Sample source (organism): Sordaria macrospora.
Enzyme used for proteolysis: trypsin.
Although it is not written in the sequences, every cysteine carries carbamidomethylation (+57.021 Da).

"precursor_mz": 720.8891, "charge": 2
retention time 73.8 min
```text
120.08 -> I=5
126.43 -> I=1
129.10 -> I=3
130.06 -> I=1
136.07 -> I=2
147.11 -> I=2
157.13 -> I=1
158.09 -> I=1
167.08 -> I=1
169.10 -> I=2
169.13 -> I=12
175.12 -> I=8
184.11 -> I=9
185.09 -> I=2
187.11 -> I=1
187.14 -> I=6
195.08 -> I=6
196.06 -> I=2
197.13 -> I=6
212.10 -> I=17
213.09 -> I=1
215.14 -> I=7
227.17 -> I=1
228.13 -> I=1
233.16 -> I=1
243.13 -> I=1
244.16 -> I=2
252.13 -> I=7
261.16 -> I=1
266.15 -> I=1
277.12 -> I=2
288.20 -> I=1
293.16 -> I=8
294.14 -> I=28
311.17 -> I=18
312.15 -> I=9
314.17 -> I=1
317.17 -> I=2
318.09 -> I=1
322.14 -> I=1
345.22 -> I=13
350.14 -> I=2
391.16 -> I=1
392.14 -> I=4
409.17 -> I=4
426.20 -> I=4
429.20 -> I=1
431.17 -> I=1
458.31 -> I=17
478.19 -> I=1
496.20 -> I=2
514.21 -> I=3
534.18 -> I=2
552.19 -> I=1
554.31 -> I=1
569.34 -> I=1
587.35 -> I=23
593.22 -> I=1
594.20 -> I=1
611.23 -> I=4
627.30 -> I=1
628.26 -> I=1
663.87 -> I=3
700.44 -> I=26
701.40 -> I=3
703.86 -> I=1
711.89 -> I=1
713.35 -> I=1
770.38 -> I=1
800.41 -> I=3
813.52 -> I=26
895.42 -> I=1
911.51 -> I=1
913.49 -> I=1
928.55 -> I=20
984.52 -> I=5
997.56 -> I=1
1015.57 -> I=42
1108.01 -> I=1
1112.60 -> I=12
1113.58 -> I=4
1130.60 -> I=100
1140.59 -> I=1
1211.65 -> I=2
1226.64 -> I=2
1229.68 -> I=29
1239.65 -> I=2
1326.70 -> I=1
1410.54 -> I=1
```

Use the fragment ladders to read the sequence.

Precursor neutral mass is 1439.764 Da (m/z 720.8891, charge state 2+).

For the y series, read from the C-terminus and start from water plus a proton (19.018):
y1 175.12: +156.10 = R
y2 288.20: +113.08 = L/I
y3 345.22: +57.02 = G
y4 458.31: +113.09 = L/I
y5 587.35: +129.04 = E
y6 700.44: +113.09 = L/I
y7 813.52: +113.08 = L/I
y8 928.55: +115.03 = D
y9 1015.57: +87.02 = S
y10 1130.60: +115.03 = D
y11 1229.68: +99.08 = V
End of the y ladder to MH+: 211.09 = a gap consistent with N + P

Take a proton (1.007) as the start and read the b series from the N-terminus:
b2 212.10: +211.09 = a gap consistent with N + P
b3 311.17: +99.07 = V
b4 426.20: +115.03 = D
b6 628.26: +202.06 = a gap consistent with A + M, or D + S

Putting the steps together: [gap 211.09]VDSDLLELGLR. This is not a full sequence. L is written for L/I.

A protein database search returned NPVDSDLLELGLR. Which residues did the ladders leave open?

Gap 211.09 -> NP (211.096)
The whole peptide comes to 1439.762 Da, against 1439.764 measured.

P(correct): 99%
Fragment ions: 175.12 [y1] | 288.20 [y2] | 345.22 [y3] | 458.31 [y4] | 587.35 [y5] | 700.44 [y6] | 813.52 [y7] | 928.55 [y8] | 1015.57 [y9] | 1130.60 [y10] | 1229.68 [y11] | 663.87 [y12^2+] | 212.10 [b2] | 311.17 [b3] | 426.20 [b4] | 628.26 [b6] | 158.09 [y1-NH3] | 569.34 [y5-H2O] | 911.51 [y8-NH3] | 997.56 [y9-H2O] | 1112.60 [y10-H2O] | 1113.58 [y10-NH3] | 195.08 [b2-NH3] | 293.16 [b3-H2O] | 294.14 [b3-NH3] | 409.17 [b4-NH3] | 496.20 [b5-NH3] | 611.23 [b6-NH3] | 184.11 [a2] | 169.13 [int(PV-CO)] | 197.13 [int(PV)] | 215.14 [int(LE-CO)] | 227.17 [int(LL)] | 243.13 [int(LE)] | 312.15 [int(PVD)] | 318.09 [int(DSD)] | 431.17 [int(DSDL)] | 514.21 [int(PVDSD)] | 627.30 [int(PVDSDL)]